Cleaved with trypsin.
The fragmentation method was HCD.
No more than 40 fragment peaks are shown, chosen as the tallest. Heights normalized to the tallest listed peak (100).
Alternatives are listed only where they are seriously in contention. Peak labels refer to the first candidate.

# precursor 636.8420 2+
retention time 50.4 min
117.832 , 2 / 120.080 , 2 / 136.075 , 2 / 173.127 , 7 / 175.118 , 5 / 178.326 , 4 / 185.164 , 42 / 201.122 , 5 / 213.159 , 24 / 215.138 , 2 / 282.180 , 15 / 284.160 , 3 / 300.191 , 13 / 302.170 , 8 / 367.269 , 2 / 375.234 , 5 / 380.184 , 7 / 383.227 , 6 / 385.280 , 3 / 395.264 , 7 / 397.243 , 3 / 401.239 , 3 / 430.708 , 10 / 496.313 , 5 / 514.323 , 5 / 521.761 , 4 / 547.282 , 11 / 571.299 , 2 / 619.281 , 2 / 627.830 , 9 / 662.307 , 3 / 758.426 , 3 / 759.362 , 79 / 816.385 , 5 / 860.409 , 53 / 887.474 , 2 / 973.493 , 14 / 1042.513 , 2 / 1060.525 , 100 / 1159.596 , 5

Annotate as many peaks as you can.
175.118	y1 +R
375.234	y3 +SI
547.282	y5 +GD
662.307	y6 +D
759.362	y7 +P
380.184	y7^2
860.409	y8 +T
430.708	y8^2
973.493	y9 +I
1060.525	y10 +S
1159.596	y11 +V
213.159	b2 +IV
300.191	b3 +S
514.323	b5 +IT
1042.513	y10-18
521.761	y10-18^2
571.299	y11-18^2
282.180	b3-18
395.264	b4-18
496.313	b5-18
185.164	a2
173.127	int(SI-28)
201.122	int(SI)
215.138	int(IT)
284.160	int(SIT-18)
302.170	int(SIT)
401.239	int(VSIT)

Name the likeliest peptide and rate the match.
IVSITPDGDSIR, probability 99%

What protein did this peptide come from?
Riboflavin synthase (FGENESH: predicted gene_2.512, A0A0K3CA01, Rhodotorula toruloides), residues 131 to 142 (shared; other genes: 2).

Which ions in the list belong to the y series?
y1, y3, y5, y6, y7, y8, y9, y10 and y11.